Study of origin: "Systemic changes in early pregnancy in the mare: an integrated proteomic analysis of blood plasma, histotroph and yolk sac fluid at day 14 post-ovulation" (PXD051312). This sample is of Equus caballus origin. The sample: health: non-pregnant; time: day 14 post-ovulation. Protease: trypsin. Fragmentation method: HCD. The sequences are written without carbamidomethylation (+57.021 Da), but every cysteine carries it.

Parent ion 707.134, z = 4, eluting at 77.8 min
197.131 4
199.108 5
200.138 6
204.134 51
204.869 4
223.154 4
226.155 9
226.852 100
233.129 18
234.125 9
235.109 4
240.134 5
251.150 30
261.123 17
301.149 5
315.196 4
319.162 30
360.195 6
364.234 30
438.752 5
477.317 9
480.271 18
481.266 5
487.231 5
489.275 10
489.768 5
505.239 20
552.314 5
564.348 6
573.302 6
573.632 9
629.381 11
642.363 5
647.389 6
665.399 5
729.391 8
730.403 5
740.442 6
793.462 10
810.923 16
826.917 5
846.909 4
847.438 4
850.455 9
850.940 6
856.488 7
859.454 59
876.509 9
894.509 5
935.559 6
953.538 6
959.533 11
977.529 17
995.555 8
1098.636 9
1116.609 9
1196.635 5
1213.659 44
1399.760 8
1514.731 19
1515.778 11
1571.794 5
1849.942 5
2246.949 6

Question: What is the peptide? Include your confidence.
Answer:
- IHLISTQTTIPYVLRVQLEDWN(+0.98)GK: 99%

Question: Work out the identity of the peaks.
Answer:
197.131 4 n/a
199.108 5 n/a
200.138 6 n/a
204.134 51 y(2)
204.869 4 n/a
223.154 4 a(2)
226.155 9 n/a
226.852 100 n/a
233.129 18 internal-PY-CO
234.125 9 n/a
235.109 4 n/a
240.134 5 n/a
251.150 30 b(2)
261.123 17 internal-PY
301.149 5 y(3)-H2O
315.196 4 n/a
319.162 30 y(3)
360.195 6 n/a
364.234 30 b(3)
438.752 5 b(8)-H2O(2+)
477.317 9 b(4)
480.271 18 n/a
481.266 5 n/a
487.231 5 y(4)-H2O
489.275 10 b(9)-H2O(2+)
489.768 5 b(9)-NH3(2+)
505.239 20 y(4)
552.314 5 n/a
564.348 6 b(5)
573.302 6 y(14)(3+)
573.632 9 y(14)(3+) iso1
629.381 11 internal-PYVLR
642.363 5 n/a
647.389 6 b(6)-H2O
665.399 5 b(6)
729.391 8 y(12)(2+)
730.403 5 n/a
740.442 6 n/a
793.462 10 b(7)
810.923 16 y(13)(2+)
826.917 5 n/a
846.909 4 n/a
847.438 4 n/a
850.455 9 y(14)-H2O(2+)
850.940 6 y(14)-NH3(2+)
856.488 7 n/a
859.454 59 y(14)(2+)
876.509 9 n/a
894.509 5 b(8)
935.559 6 n/a
953.538 6 n/a
959.533 11 n/a
977.529 17 b(9)-H2O
995.555 8 b(9)
1098.636 9 n/a
1116.609 9 n/a
1196.635 5 n/a
1213.659 44 n/a
1399.760 8 n/a
1514.731 19 n/a
1515.778 11 n/a
1571.794 5 n/a
1849.942 5 n/a
2246.949 6 n/a

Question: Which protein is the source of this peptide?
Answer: Fibrinogen gamma chain (FGG, F6W2Y1), residues 266 to 289.

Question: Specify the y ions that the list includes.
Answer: y2, y3, y4, y12, y13 and y14.

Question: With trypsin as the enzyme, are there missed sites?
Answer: No cut occurred after R15, so the count is 1.

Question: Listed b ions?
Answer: b2, b3, b4, b5, b6, b7, b8 and b9.